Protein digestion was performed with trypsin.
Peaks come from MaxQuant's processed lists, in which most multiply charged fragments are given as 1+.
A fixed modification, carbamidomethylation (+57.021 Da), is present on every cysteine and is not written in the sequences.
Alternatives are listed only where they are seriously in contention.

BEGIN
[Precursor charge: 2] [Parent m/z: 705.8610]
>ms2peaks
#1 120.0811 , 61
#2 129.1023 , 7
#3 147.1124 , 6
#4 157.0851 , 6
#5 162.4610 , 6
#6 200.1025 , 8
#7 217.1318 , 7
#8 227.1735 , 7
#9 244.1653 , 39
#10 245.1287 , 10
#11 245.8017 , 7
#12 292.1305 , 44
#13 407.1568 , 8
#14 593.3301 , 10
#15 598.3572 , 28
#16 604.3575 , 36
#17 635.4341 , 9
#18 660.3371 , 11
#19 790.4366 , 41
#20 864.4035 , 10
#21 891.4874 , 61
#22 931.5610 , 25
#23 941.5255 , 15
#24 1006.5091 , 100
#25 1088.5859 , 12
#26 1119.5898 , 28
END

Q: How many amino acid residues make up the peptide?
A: The peptide is 12 residues long.

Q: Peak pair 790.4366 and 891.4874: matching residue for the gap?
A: Between the peaks lies a gap of 101.0508, matching threonine (T), for which the residue mass is 101.0477.

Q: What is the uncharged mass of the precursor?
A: Subtract 1.00728 from the m/z and multiply the result by 2: 1409.707 Da.

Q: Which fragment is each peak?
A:
m/z 147.11: y1 +K
m/z 244.17: y2 +P
m/z 604.36: y5 +FGR
m/z 790.44: y6 +W
m/z 891.49: y7 +T
m/z 1006.51: y8 +D
m/z 1119.59: y9 +L
m/z 292.13: b3 +SGF
m/z 129.10: y1-H2O
m/z 120.08: imm. F

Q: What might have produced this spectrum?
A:
* SGFLDTWFGRPK, probability 99%

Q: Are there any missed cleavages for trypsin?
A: Count: 0.

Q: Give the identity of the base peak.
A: mz=1006.5091; ion=y8; description=the last 8 residues (DTWFGRPK), charge 1+

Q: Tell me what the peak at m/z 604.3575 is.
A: It is y5 at m/z 604.3575: the last 5 residues (FGRPK), charge 1+.